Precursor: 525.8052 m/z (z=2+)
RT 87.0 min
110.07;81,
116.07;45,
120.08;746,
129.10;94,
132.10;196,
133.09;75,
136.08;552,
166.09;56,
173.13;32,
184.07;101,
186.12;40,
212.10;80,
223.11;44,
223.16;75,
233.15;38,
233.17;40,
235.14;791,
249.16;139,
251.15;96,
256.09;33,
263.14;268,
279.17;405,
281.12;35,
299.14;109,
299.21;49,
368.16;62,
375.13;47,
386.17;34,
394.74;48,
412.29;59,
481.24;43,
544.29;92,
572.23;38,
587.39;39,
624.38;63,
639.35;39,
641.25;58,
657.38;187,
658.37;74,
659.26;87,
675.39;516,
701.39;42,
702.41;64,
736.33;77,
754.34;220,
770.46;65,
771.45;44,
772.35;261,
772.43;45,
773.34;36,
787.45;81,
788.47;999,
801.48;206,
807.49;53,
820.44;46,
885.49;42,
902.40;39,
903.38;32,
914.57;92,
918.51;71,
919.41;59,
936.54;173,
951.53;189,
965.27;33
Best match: VYIGKLNMI 0.95
Calculated mass: 1049.5943 Da; Stretches of unproven order: G4-N7
Peaks accounted for:
110.07;81 (?),
116.07;45 (?),
120.08;746 (?),
129.10;94 (?),
132.10;196 (y(1)),
133.09;75 (?),
136.08;552 (Imm-Y),
166.09;56 (?),
173.13;32 (?),
184.07;101 (?),
186.12;40 (int GK),
212.10;80 (?),
223.11;44 (?),
223.16;75 (?),
233.15;38 (?),
233.17;40 (?),
235.14;791 (a(2)),
249.16;139 (?),
251.15;96 (?),
256.09;33 (?),
263.14;268 (b(2)),
279.17;405 (?),
281.12;35 (?),
299.14;109 (?),
299.21;49 (int IGK),
368.16;62 (?),
375.13;47 (?),
386.17;34 (?),
394.74;48 (b(7)++),
412.29;59 (int IGKL),
481.24;43 (?),
544.29;92 (?),
572.23;38 (?),
587.39;39 (?),
624.38;63 (?),
639.35;39 (?),
641.25;58 (?),
657.38;187 (?),
658.37;74 (y(6)-NH3),
659.26;87 (?),
675.39;516 (y(6)),
701.39;42 (?),
702.41;64 (?),
736.33;77 (?),
754.34;220 (?),
770.46;65 (b(7)-H2O),
771.45;44 (b(7)-NH3),
772.35;261 (?),
772.43;45 (?),
773.34;36 (?),
787.45;81 (?),
788.47;999 (b(7)),
801.48;206 (?),
807.49;53 (?),
820.44;46 (?),
885.49;42 (?),
902.40;39 (?),
903.38;32 (?),
914.57;92 (?),
918.51;71 (?),
919.41;59 (?),
936.54;173 (?),
951.53;189 (y(8)),
965.27;33 (?)

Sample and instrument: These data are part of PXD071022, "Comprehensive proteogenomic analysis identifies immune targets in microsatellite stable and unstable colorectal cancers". The sample under study is from Homo sapiens. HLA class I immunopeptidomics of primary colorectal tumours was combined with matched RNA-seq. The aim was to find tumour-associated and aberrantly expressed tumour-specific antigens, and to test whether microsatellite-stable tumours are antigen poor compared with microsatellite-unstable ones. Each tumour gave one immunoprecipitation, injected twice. Recorded for this sample: material: primary tumor tissue (colon); clinical group: colorectal adenocarcinoma; extract: HLA class I peptides (W6/32 immunoprecipitation). The peptides under study were measured in the absence of a protease digestion step. Instrument of acquisition: Orbitrap Ascend.